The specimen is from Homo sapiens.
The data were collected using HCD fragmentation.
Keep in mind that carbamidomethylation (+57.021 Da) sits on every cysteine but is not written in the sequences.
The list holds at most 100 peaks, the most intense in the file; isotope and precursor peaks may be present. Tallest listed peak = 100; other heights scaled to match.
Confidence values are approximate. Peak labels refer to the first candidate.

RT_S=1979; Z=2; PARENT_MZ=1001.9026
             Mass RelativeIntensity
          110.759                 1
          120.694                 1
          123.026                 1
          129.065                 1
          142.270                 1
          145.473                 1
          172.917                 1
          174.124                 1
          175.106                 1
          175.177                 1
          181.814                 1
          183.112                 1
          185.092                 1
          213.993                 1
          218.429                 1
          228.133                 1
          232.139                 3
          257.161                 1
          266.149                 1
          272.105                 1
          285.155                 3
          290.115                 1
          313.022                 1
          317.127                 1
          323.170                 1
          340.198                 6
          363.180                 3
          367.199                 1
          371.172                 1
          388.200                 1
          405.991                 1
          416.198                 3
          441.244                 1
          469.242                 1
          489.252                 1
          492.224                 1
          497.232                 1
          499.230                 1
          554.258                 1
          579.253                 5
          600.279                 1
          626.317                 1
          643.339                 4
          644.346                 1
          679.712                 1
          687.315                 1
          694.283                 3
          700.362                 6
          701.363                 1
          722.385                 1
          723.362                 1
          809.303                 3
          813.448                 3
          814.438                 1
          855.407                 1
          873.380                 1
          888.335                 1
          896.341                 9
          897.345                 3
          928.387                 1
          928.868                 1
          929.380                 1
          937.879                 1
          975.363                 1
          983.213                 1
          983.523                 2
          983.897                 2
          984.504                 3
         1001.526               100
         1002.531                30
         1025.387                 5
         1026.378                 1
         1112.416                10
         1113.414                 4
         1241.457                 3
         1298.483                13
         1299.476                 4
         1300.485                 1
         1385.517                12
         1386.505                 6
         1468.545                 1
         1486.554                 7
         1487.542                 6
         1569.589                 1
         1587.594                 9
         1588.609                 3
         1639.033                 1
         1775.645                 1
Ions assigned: 232.14: y2; 363.18: y3; 492.22: y4; 579.25: y5; 694.28: y6; 809.30: y7; 896.34: y8; 1025.39: y9; 1112.42: y10; 1241.46: y11; 1298.48: y12; 1385.52: y13; 1486.55: y14; 1587.59: y15; 1775.65: y17; 888.34: y17++; 937.88: y18++; 129.07: b2; 228.13: b3; 285.16: b4; 416.20: b5; 1468.55: y14-H2O; 1569.59: y15-H2O; 928.87: y18-H2O++; 499.23: b6-H2O; 600.28: b7-H2O; 687.32: b8-H2O; 873.38: b10-H2O; 257.16: a4; 388.20: a5; 272.11: internal GMT-H2O; 290.12: internal GMT; 897.35: y8 13C; 1113.41: y10 13C; 1299.48: y12 13C; 1300.49: y12 13C2; 1588.61: y15 13C
First choice: GAVGMTTSGESESDDSEMGR (high, 99%)
Mods: none; Chemical formula: C75H123N23O37S2; Precursor mass error: +0.7 ppm; Intensity explained: 38%; Protein match: E3 ubiquitin-protein ligase TRIP12 (TRIP12, Q14669); Protein's organism: Homo sapiens; Neutral mass: 2001.791 Da